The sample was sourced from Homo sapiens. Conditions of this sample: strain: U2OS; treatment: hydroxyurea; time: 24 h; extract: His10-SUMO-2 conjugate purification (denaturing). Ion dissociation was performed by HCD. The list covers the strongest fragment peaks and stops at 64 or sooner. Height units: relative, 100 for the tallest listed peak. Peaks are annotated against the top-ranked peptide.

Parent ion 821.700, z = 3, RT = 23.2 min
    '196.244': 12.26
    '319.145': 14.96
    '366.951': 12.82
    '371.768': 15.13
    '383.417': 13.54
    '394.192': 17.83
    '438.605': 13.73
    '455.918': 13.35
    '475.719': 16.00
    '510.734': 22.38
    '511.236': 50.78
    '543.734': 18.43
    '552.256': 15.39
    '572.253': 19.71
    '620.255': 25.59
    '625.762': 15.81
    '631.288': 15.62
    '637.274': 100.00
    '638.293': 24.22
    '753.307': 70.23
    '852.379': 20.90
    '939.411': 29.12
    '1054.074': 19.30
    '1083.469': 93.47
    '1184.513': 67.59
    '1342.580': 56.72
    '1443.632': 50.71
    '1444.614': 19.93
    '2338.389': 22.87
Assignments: {"y6": 753.307, "y7 +V": 852.379, "y8 +S": 939.411, "y10 +GS": 1083.469, "y11 +T": 1184.513, "y13 +GT": 1342.580, "y14 +T": 1443.632, "b3 +[Carbamyl]-RGH": 394.192, "b5 +QD": 637.274, "b5++": 319.145, "b9++": 510.734, "b5-NH3": 620.255, "b10-H2O++": 552.256, "b12-H2O++": 631.288}
Peptide call: [Carbamyl]-RGHQDPSQATGTTGSSVSC[Carbamidomethyl]TEEK, strong, 90%
Modifications: carbamylation on the N-terminus and carbamidomethylation on C19
Formula: C95H155N33O42S
Calculated mass: 2462.0728 Da
Share of listed intensity explained: 68%
From protein: Protein FAM210B, mitochondrial (FAM210B, Q96KR6)
Species: Homo sapiens
Neutral mass: 2462.078 Da
Order not fixed by the main ion series: R1-H3, Q4-D5, P6-A9, G11-T12, G14-S15, S18-K23